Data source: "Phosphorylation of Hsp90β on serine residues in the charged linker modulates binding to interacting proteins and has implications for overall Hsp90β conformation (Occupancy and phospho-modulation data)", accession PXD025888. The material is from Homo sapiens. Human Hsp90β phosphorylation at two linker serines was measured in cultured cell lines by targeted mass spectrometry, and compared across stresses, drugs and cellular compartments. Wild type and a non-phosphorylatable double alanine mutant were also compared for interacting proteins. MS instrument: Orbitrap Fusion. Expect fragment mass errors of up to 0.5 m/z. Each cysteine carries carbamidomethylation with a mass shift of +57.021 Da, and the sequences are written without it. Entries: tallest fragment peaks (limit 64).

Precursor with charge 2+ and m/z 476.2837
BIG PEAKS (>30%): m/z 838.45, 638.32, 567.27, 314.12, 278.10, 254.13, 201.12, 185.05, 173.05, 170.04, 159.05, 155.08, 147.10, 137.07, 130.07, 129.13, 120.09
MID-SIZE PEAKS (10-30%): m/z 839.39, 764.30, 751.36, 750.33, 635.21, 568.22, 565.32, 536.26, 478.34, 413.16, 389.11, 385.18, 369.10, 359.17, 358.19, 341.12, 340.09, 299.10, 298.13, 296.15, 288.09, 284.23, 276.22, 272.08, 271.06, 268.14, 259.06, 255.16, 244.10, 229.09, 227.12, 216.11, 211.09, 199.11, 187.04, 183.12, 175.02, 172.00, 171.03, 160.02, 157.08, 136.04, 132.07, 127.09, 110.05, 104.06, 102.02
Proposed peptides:
#1 ISLAPTDVK(+8): 99%
Modified residues: a heavy SILAC label on K9; Molecular formula: C36[13C]6H74N8[15N]2O14; Calculated monoisotopic mass: 950.5528 Da; Matched intensity: 37%; Source protein: Ataxin-2-like protein (ATXN2L, Q8WWM7); Protein positions: 499-507; Organism: Homo sapiens; Precursor neutral mass: 950.553 Da
Fragment matches: 137.07 [y1-H2O] | 155.08 [y1] | 173.05 [a2] | 183.12 [b2-H2O] | 201.12 [b2] | 254.13 [y2] | 284.23 [y5(2+)] | 296.15 [b3-H2O] | 314.12 [b3] | 369.10 [y3] | 385.18 [b4] | 565.32 [b6-H2O] | 567.27 [y5] | 568.22 [y5 isotope] | 638.32 [y6] | 751.36 [y7] | 838.45 [y8] | 839.39 [y8 isotope]